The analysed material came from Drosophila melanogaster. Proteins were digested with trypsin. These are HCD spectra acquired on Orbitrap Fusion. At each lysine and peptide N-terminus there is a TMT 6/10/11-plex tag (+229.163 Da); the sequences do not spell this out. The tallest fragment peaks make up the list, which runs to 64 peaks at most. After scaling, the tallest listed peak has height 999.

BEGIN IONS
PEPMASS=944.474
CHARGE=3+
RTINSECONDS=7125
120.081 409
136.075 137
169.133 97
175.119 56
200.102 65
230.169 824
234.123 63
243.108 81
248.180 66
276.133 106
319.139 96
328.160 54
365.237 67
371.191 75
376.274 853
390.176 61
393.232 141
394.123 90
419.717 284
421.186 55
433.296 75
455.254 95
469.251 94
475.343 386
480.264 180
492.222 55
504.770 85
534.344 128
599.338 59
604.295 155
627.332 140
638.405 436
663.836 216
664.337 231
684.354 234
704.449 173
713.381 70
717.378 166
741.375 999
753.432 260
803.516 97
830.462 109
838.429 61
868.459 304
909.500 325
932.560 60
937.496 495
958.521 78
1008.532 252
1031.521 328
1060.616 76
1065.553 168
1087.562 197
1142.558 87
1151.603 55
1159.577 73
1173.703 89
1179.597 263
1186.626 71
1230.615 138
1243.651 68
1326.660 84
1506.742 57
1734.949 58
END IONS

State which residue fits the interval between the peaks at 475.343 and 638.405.
The peaks are 163.062 apart, matching tyrosine (Y) with residue mass 163.063.

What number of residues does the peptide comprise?
21 amino acid residues.

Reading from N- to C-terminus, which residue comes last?
Residue: lysine (K).

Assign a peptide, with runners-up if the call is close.
YSFGGPVAGNFFQAQYDDYVK
Est. probability: 99%

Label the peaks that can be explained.
376.274 is y(1), 475.343 is y(2), 638.405 is y(3), 753.432 is y(4), 868.459 is y(5), 1031.521 is y(6), 1159.577 is y(7), 1230.615 is y(8), 393.232 is b(1), 480.264 is b(2), 627.332 is b(3), 684.354 is b(4), 741.375 is b(5), 838.429 is b(6), 937.496 is b(7), 1008.532 is b(8), 1065.553 is b(9), 1179.597 is b(10), 1326.660 is b(11), 1142.558 is y(7)-NH3, 365.237 is a(1), 599.338 is a(3), 713.381 is a(5), 909.500 is a(7), 1151.603 is a(10), 200.102 is internal QA, 243.108 is internal AGN, 276.133 is internal FQ, 319.139 is internal GNF, 328.160 is internal QAQ, 390.176 is internal AGNF, 394.123 is internal YDD, 120.081 is immonium F, 136.075 is immonium Y, 230.169 is cleaved tag

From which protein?
LP12095p (Pebp1, Q9VD01), residues 149 to 169.